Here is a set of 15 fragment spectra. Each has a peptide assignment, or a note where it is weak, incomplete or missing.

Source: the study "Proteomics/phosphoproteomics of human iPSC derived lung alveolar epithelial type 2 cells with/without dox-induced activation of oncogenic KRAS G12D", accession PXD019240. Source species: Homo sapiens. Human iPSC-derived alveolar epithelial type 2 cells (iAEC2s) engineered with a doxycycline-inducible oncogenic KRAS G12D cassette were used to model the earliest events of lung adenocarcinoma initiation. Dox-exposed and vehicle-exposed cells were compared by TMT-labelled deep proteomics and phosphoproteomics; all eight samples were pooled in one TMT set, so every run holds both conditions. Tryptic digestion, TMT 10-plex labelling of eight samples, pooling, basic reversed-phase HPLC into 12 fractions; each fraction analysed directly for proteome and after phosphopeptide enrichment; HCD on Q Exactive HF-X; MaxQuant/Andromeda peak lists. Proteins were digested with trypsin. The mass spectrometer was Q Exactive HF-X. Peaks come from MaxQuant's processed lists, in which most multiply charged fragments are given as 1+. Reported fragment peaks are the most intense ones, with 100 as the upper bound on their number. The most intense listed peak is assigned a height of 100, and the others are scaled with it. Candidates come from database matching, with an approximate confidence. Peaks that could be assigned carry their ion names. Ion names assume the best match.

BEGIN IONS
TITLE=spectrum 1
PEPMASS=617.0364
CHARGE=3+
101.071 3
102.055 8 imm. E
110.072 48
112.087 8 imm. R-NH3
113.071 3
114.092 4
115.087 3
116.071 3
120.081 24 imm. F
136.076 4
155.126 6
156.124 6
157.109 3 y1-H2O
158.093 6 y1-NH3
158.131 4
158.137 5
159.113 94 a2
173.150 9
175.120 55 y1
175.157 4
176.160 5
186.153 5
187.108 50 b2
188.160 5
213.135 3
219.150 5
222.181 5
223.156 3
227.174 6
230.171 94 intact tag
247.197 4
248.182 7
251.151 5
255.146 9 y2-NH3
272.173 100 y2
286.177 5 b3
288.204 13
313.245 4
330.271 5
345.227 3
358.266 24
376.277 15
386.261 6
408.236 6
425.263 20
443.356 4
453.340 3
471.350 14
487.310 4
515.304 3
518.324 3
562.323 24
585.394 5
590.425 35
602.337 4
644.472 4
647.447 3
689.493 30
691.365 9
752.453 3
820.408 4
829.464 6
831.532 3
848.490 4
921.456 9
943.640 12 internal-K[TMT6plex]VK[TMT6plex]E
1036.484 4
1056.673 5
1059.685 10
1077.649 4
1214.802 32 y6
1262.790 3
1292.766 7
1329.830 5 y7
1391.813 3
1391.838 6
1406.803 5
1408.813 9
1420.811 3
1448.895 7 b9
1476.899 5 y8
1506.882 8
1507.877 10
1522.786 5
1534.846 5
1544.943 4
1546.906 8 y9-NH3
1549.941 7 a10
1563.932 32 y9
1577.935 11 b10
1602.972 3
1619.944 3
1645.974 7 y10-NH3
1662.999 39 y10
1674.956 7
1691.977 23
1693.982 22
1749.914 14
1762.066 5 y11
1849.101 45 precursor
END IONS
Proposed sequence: SVVSFDK[TMT6plex]VK[TMT6plex]EPR
How sure: 99%
Modified residues: a TMT 6/10/11-plex tag on K7 and a TMT 6/10/11-plex tag on K9
Matched intensity: 53%
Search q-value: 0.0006
Neutral mass: 1848.087 Da

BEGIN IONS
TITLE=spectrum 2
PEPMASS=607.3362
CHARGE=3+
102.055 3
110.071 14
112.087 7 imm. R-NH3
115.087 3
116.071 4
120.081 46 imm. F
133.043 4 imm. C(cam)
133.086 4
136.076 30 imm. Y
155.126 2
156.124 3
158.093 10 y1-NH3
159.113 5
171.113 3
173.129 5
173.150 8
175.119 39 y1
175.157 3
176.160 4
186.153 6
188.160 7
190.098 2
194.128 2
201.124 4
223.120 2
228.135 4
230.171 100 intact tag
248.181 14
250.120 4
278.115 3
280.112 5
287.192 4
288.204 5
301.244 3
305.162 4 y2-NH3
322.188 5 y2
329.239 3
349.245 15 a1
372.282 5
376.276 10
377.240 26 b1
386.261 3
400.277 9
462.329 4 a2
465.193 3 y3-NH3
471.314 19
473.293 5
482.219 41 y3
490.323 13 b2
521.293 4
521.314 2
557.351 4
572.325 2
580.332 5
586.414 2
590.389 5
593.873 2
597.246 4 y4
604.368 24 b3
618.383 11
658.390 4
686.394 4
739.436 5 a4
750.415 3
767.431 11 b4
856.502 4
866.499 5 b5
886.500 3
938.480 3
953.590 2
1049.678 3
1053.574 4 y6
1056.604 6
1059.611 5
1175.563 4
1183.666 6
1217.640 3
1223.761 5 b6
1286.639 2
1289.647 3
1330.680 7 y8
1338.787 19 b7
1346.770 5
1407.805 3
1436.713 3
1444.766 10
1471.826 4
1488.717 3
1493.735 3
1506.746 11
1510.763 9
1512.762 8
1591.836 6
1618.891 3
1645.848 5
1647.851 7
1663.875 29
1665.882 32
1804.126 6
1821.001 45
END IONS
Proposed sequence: [TMT6plex]-FINYVK[TMT6plex]N[Deamidated]C[Carbamidomethyl]FR
How sure: 99%
Modified residues: a TMT 6/10/11-plex tag on the N-terminus, a TMT 6/10/11-plex tag on K6, deamidation on N7 and carbamidomethylation on C8
Matched intensity: 48%
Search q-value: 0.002
Neutral mass: 1818.987 Da

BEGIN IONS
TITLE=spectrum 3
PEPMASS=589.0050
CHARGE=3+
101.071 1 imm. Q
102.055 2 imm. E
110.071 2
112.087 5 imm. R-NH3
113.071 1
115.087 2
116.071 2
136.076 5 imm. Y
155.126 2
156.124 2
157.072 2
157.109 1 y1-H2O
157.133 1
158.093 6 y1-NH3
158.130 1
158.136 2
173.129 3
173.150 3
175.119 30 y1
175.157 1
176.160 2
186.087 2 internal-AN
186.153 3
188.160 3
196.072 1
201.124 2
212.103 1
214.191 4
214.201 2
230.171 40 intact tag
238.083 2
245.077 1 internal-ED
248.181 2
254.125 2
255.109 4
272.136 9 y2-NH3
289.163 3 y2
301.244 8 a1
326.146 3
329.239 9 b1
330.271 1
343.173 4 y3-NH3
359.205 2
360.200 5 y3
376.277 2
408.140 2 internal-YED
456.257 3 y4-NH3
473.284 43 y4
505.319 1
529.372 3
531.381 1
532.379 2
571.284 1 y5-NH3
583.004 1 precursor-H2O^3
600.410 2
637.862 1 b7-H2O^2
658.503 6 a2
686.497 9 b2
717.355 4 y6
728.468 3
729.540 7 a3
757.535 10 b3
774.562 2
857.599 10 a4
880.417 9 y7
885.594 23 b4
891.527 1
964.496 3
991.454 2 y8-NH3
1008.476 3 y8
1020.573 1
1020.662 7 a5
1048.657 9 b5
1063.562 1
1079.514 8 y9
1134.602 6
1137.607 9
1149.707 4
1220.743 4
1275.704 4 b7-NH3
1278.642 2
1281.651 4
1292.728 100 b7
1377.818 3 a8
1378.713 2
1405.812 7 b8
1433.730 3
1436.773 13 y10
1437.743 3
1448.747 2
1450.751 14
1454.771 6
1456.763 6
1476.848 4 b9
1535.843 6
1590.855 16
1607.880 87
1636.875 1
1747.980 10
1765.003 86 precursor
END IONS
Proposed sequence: [TMT6plex]-VK[TMT6plex]AQYEDIANR
How sure: 99%
Modified residues: a TMT 6/10/11-plex tag on the N-terminus and a TMT 6/10/11-plex tag on K2
Matched intensity: 66%
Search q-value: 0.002
Neutral mass: 1763.993 Da
Termini: one end was not made by the enzyme

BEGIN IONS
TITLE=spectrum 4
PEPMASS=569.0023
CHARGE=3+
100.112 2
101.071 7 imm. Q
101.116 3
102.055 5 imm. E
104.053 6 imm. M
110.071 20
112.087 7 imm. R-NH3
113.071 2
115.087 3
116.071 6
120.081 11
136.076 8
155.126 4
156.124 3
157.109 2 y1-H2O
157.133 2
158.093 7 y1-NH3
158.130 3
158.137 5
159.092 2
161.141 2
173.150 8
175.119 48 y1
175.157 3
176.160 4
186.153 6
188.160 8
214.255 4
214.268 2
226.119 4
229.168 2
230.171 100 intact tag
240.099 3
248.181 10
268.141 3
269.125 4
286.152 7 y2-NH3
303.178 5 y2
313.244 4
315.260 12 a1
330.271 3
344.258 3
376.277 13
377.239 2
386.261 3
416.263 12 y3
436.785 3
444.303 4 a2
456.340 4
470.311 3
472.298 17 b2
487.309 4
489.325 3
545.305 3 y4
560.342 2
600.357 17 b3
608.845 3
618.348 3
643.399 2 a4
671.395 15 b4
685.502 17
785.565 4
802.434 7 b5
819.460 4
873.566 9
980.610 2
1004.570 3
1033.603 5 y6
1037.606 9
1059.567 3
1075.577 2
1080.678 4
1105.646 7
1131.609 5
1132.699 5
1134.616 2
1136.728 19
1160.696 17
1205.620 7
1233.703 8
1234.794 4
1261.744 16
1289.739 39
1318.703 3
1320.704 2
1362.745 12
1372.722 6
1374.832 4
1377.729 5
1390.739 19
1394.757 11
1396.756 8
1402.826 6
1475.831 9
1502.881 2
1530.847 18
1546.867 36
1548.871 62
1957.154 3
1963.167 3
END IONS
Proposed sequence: [TMT6plex]-LEQAMK[TMT6plex]EIQR isolated at M+1
How sure: 99%
Modified residues: a TMT 6/10/11-plex tag on the N-terminus and a TMT 6/10/11-plex tag on K6
Matched intensity: 33%
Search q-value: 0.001
Neutral mass: 1703.985 Da (M+1 peak)

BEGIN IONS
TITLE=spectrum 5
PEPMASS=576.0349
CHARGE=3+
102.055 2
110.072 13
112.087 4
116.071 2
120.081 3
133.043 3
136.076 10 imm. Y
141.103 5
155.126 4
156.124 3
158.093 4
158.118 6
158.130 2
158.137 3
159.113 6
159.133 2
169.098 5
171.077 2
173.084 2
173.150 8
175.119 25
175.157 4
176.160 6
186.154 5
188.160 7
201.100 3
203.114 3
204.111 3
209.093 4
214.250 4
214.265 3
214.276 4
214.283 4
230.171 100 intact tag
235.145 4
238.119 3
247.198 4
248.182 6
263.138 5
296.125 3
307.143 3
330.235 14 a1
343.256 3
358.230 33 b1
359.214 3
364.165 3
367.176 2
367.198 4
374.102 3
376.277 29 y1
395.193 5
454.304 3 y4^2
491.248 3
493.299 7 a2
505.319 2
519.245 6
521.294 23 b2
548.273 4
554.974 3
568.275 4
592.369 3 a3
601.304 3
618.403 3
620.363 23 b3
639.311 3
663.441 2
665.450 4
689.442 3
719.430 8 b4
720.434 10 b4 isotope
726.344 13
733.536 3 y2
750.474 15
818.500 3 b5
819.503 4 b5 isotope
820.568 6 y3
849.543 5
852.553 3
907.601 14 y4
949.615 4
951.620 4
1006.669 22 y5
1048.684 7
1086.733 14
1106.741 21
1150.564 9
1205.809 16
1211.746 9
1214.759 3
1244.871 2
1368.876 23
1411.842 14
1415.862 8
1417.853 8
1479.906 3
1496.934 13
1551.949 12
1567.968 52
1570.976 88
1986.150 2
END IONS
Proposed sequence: [TMT6plex]-QYVVVSSK[TMT6plex]K[TMT6plex] isolated at M+1
How sure: 99%
Modified residues: a TMT 6/10/11-plex tag on the N-terminus, a TMT 6/10/11-plex tag on K8 and a TMT 6/10/11-plex tag on K9
Matched intensity: 35%
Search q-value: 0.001
Neutral mass: 1725.083 Da (M+1 peak)

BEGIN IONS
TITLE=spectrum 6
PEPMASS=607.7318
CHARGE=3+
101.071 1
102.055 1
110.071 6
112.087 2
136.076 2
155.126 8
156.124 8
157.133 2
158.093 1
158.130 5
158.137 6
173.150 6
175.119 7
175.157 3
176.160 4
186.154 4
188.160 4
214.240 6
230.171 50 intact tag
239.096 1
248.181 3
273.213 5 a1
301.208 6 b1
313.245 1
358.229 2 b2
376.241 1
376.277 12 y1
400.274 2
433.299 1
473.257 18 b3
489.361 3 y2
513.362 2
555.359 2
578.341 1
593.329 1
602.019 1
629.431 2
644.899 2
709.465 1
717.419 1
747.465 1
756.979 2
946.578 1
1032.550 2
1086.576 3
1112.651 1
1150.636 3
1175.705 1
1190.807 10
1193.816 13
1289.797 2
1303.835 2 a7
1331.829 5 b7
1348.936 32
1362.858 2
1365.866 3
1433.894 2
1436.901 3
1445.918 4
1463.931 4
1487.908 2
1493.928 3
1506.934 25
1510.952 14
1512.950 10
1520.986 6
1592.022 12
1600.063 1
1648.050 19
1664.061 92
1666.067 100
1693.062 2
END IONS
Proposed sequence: [TMT6plex]-AGDGSK[TMT6plex]K[TMT6plex]IK[TMT6plex] isolated at M+1
How sure: 65%
Other possibilities: something unlisted (prob. 35%)
Neutral mass: 1820.174 Da (M+1 peak)

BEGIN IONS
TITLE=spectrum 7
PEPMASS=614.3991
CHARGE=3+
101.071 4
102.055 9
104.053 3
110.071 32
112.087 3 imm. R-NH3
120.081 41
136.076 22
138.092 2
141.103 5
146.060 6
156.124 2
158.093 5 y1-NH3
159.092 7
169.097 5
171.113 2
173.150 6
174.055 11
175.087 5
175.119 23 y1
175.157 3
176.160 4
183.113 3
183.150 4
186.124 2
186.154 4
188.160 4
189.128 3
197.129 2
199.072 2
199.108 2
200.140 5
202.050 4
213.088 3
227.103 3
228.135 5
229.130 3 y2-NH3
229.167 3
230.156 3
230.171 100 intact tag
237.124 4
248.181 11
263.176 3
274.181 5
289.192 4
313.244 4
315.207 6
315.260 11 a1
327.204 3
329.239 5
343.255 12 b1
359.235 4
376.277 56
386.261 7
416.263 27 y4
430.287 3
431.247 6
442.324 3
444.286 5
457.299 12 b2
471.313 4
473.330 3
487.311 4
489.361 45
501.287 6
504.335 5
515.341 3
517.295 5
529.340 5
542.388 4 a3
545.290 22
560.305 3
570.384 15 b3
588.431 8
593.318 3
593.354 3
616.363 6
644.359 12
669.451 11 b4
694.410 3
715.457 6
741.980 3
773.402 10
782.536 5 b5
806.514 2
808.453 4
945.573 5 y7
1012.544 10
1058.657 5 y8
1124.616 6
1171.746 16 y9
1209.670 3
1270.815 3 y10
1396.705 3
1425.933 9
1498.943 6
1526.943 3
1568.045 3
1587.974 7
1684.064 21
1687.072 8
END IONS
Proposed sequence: [TMT6plex]-INLVILGK[TMT6plex]DGLAR isolated at M+1
How sure: 99%
Modified residues: a TMT 6/10/11-plex tag on the N-terminus and a TMT 6/10/11-plex tag on K8
Matched intensity: 30%
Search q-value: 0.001
Neutral mass: 1840.175 Da (M+1 peak)

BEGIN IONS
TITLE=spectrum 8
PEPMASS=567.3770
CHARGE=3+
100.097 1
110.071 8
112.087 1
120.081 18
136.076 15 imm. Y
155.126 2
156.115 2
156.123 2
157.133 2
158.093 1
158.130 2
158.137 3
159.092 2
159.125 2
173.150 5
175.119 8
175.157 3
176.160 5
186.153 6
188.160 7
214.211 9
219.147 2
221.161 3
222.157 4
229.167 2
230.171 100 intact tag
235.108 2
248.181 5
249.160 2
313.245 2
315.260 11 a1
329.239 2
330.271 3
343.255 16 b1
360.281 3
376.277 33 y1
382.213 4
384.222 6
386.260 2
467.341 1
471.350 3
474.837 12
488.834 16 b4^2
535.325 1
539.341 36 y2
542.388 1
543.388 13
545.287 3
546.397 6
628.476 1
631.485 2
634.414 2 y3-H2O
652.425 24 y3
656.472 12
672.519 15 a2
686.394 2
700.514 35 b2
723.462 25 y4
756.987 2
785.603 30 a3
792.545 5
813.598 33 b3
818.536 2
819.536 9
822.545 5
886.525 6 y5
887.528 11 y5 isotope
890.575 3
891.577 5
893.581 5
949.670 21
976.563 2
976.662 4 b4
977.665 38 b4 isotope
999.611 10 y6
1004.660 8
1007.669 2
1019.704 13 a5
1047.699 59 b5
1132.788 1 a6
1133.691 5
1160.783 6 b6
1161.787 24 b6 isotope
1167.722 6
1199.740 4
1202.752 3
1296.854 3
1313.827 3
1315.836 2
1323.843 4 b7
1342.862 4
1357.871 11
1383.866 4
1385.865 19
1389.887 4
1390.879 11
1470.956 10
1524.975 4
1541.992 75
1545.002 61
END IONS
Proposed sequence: [TMT6plex]-LK[TMT6plex]LYALYK[TMT6plex] isolated at M+1
How sure: 99%
Modified residues: a TMT 6/10/11-plex tag on the N-terminus, a TMT 6/10/11-plex tag on K2 and a TMT 6/10/11-plex tag on K8
Matched intensity: 54%
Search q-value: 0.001
Neutral mass: 1699.109 Da (M+1 peak)

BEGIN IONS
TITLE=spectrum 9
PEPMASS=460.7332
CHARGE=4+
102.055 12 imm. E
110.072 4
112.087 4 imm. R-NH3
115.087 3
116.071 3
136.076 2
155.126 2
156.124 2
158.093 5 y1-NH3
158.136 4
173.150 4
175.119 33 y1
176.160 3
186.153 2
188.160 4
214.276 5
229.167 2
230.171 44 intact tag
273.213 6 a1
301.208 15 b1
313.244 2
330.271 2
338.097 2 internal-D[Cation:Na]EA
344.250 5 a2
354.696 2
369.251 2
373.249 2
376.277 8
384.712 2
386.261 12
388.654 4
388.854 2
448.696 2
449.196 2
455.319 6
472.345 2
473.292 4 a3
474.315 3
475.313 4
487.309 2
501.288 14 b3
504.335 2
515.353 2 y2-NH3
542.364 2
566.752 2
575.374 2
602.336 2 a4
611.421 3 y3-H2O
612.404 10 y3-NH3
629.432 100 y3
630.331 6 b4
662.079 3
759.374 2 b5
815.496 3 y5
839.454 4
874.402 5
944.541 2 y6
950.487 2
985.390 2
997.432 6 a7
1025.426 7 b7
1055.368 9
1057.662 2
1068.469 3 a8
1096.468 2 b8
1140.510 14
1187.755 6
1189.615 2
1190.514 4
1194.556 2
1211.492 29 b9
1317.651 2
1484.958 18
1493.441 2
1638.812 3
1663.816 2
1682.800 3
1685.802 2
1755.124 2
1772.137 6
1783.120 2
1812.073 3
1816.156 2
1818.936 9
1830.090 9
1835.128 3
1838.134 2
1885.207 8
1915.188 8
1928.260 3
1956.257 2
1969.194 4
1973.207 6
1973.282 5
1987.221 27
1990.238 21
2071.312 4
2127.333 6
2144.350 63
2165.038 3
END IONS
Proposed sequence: [TMT6plex]-AAEEEDEADPK[TMT6plex]R, carrying a sodium ion in place of a proton (+21.982 Da) at an undetermined site
How sure: 90%
Neutral mass: 1838.904 Da

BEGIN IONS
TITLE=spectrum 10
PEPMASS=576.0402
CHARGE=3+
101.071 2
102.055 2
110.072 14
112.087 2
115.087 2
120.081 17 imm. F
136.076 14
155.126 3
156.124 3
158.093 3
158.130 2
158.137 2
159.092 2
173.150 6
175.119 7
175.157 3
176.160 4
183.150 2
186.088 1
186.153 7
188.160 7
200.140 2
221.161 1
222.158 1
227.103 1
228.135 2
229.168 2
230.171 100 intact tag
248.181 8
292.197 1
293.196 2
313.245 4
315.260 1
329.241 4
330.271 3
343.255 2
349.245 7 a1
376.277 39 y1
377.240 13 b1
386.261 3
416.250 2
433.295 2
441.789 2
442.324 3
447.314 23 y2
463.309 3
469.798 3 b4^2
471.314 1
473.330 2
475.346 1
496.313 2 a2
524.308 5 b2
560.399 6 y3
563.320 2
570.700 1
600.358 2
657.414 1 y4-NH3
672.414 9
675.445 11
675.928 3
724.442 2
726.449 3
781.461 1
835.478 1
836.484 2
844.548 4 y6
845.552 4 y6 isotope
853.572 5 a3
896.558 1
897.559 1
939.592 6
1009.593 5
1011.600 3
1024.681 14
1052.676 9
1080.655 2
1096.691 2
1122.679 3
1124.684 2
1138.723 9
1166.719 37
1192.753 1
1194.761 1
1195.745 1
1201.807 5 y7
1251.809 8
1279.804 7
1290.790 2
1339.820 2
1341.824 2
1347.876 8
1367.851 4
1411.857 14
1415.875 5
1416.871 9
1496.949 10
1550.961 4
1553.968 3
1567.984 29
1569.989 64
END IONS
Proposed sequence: [TMT6plex]-FFK[TMT6plex]GLNIAK[TMT6plex] isolated at M+1
How sure: 99%
Modified residues: a TMT 6/10/11-plex tag on the N-terminus, a TMT 6/10/11-plex tag on K3 and a TMT 6/10/11-plex tag on K9
Matched intensity: 35%
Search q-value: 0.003
Neutral mass: 1725.099 Da (M+1 peak)

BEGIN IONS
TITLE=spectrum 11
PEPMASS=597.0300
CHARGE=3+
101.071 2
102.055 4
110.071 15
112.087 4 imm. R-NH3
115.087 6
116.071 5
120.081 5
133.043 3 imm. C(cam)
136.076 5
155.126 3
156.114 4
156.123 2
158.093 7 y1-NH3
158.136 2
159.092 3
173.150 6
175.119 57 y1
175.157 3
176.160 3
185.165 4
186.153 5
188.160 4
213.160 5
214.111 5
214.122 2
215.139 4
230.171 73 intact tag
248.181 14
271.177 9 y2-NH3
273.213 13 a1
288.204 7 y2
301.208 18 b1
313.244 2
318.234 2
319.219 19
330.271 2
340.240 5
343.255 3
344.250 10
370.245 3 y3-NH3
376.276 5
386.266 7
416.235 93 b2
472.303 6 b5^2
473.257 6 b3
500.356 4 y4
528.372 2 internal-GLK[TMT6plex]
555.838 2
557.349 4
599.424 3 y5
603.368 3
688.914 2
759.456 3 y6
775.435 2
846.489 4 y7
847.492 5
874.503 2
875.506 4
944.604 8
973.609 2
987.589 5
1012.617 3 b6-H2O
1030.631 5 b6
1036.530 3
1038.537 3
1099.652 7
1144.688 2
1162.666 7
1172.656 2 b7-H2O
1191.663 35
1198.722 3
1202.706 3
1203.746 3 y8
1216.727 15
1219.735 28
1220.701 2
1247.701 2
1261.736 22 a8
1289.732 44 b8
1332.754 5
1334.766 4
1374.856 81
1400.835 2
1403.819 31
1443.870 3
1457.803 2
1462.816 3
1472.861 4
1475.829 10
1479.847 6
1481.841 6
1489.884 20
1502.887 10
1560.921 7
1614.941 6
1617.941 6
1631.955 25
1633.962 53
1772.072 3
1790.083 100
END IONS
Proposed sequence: [TMT6plex]-AN[Deamidated]GLK[TMT6plex]SC[Carbamidomethyl]VIVLR
How sure: 50%
Other possibilities: [TMT6plex]-AN[Deamidated]GLK[TMT6plex]SC[Carbamidomethyl]VIVIR (prob. 50%)
Leucine and isoleucine cannot be told apart here.
Neutral mass: 1788.068 Da

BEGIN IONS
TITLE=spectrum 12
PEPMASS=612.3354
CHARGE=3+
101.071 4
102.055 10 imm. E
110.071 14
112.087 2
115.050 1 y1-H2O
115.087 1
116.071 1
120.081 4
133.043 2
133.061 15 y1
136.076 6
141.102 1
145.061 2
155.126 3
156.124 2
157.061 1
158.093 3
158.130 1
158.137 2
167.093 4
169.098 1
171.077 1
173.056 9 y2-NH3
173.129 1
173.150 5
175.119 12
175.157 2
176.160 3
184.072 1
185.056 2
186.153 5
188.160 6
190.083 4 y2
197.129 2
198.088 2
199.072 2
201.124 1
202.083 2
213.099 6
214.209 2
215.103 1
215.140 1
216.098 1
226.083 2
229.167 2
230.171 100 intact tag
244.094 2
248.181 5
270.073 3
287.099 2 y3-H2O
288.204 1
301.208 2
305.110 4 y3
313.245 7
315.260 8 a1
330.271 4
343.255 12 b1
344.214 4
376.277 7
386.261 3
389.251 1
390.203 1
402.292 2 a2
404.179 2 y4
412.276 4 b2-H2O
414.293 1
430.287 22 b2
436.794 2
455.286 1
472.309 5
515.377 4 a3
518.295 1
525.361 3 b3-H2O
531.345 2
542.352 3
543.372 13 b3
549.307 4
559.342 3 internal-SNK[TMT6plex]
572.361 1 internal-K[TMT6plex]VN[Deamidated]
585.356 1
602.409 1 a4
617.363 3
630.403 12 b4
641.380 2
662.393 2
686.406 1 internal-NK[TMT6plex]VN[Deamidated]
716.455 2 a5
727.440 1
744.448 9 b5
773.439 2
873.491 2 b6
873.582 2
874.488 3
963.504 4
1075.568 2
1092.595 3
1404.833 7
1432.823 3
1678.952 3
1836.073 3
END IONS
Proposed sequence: [TMT6plex]-ISLSNESNK[TMT6plex]VN[Deamidated]GN
How sure: 98%
Modified residues: a TMT 6/10/11-plex tag on the N-terminus, a TMT 6/10/11-plex tag on K9 and deamidation on N11
Matched intensity: 53%
Neutral mass: 1833.984 Da

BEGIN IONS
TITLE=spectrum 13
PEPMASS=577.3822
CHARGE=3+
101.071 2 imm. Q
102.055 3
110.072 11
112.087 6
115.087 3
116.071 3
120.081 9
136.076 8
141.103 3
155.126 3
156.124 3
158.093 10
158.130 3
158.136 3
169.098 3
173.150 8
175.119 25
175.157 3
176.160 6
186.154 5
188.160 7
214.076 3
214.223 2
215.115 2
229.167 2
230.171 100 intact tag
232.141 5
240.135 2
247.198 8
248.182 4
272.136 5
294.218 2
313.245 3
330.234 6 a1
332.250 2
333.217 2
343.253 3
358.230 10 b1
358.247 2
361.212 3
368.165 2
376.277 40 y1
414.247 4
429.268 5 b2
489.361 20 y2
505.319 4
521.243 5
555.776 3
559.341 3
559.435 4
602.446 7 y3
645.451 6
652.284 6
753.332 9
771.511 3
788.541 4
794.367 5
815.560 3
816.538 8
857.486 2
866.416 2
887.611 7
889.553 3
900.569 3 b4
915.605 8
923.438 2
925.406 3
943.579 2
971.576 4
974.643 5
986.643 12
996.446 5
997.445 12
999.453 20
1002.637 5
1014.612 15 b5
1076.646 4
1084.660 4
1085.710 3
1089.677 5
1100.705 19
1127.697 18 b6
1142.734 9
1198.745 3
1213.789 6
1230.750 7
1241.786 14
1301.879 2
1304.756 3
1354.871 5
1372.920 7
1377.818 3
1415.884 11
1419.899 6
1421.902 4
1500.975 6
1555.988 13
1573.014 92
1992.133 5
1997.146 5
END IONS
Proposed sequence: [TMT6plex]-QANK[TMT6plex]NLILK[TMT6plex] isolated at M+1
How sure: 99%
Modified residues: a TMT 6/10/11-plex tag on the N-terminus, a TMT 6/10/11-plex tag on K4 and a TMT 6/10/11-plex tag on K9
Matched intensity: 28%
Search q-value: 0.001
Neutral mass: 1729.125 Da (M+1 peak)

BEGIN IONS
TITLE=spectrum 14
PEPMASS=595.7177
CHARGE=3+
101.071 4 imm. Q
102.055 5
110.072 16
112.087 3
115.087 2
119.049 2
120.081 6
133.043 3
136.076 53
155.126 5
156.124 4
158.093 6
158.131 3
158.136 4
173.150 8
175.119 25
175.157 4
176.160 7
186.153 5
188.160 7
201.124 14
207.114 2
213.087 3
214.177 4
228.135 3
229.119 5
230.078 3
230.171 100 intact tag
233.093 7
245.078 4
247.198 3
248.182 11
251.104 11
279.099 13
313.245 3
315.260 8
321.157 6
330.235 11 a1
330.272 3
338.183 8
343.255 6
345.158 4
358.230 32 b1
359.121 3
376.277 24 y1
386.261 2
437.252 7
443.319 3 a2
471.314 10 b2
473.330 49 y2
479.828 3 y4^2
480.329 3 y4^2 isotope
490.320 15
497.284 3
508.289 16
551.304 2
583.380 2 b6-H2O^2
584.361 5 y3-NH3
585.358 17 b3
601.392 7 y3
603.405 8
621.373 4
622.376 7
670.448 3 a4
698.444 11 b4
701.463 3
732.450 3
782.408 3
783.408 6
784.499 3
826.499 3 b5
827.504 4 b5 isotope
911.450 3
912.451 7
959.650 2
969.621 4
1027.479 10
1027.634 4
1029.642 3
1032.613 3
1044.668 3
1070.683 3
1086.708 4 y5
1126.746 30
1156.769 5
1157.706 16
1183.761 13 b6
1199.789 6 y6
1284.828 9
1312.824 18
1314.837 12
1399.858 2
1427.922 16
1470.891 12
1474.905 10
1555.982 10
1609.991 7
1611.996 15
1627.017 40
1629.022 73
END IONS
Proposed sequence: [TMT6plex]-QINLQK[TMT6plex]QPK[TMT6plex] isolated at M+1
How sure: 99%
Modified residues: a TMT 6/10/11-plex tag on the N-terminus, a TMT 6/10/11-plex tag on K6 and a TMT 6/10/11-plex tag on K9
Matched intensity: 31%
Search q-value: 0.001
Neutral mass: 1784.131 Da (M+1 peak)

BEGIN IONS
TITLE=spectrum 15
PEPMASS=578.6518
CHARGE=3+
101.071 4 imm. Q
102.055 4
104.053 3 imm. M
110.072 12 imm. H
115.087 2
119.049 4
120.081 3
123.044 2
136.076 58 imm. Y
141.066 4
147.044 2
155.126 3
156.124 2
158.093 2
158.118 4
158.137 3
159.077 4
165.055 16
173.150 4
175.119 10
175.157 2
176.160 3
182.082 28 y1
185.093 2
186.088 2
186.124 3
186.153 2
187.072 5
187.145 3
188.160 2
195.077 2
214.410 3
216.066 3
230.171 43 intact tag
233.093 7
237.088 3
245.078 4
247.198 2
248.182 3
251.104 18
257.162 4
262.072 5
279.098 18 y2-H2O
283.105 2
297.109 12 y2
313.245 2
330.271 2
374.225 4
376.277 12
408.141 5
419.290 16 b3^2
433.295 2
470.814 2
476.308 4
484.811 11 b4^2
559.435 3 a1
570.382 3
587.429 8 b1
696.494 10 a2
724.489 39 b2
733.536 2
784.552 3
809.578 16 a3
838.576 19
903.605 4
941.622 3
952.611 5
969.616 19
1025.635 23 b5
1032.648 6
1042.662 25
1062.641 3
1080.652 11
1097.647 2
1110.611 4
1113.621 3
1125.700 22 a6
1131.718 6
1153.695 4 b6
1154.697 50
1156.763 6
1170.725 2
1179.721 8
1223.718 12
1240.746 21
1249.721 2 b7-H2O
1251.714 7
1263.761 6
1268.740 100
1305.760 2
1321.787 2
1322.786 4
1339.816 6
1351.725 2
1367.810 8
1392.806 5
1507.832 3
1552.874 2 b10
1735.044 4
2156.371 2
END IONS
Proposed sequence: [TMT6plex]-K[TMT6plex]HIMGQNVADY
How sure: 99%
Modified residues: a TMT 6/10/11-plex tag on the N-terminus and a TMT 6/10/11-plex tag on K1
Matched intensity: 38%
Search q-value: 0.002
Neutral mass: 1732.934 Da
Termini: one end was not made by the enzyme